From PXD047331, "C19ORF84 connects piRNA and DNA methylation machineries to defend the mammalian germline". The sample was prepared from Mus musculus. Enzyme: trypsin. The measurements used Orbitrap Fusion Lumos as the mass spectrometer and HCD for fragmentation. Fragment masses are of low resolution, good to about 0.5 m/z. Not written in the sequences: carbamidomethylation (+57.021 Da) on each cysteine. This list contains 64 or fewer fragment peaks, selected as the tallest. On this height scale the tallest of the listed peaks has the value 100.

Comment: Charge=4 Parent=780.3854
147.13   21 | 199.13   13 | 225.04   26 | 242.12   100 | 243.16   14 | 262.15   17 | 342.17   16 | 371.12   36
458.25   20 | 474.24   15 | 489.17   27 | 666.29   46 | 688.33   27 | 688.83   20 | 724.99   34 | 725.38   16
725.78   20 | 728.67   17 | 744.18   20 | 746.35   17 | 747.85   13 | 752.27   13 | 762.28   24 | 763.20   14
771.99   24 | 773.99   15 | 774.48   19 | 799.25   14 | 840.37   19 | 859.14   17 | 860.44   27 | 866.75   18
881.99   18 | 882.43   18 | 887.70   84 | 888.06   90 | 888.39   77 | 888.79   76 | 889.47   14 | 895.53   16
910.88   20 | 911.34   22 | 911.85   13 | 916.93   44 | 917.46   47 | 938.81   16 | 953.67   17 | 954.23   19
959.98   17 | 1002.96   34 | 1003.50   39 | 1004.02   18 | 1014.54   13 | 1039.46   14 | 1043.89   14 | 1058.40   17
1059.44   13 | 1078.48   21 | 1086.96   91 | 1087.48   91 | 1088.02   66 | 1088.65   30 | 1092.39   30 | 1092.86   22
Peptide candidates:
1. LQESPEDM[Oxidation]PAGQTPHTIVLFAHNDLVDK, 0.99
Modified residues: oxidation on M8
Molecular formula: C136H212N36O46S
Theoretical neutral mass: 3117.5077 Da
Error: +1.5 ppm
Intensity explained: 38%
Protein: DNA replication licensing factor MCM4 (Mcm4, P49717)
Protein positions: 353-380
Order taken from the database: L1-Q2, P5-D7, P9-A10, G11-L19, H22-D24, L25-V26
Matched peaks: 242.12 is b2, 1087.48 is y20^2, 888.06 is y24^3, 666.29 is b6-18, 916.93 is y25^3, 1003.50 is y18^2, 371.12 is b3, 724.99 is y20^3, 225.04 is b2-17, 911.34 is y8, 147.13 is y1, 458.25 is b4, 910.88 is y16^2 or y25-18^3, 840.37 is y7, 959.98 is y26^3, 1058.40 is y9, 262.15 is y2, 474.24 is y4, 799.25 is b7, 1059.44 is y9 isotope